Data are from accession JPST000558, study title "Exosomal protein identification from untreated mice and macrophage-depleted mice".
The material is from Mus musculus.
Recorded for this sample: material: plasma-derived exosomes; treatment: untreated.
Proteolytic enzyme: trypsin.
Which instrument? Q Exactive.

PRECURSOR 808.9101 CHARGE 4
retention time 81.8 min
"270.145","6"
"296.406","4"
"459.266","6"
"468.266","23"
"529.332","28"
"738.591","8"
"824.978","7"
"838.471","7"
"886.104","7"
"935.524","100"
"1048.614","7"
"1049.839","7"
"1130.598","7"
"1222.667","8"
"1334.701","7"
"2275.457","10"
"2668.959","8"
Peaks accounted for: 529.33 (y5), 838.47 (y8 +ATH), 935.52 (y9 +P), 468.27 (y9++), 1048.61 (y10 +L), 1222.67 (y12 +SS), 459.27 (y9-H2O++), 1334.70 (y13-NH3), 270.15 (int PAT)
Plausible peptides:
  GGVDDEMTLSAYITMALLESSLPATHPVVSK - low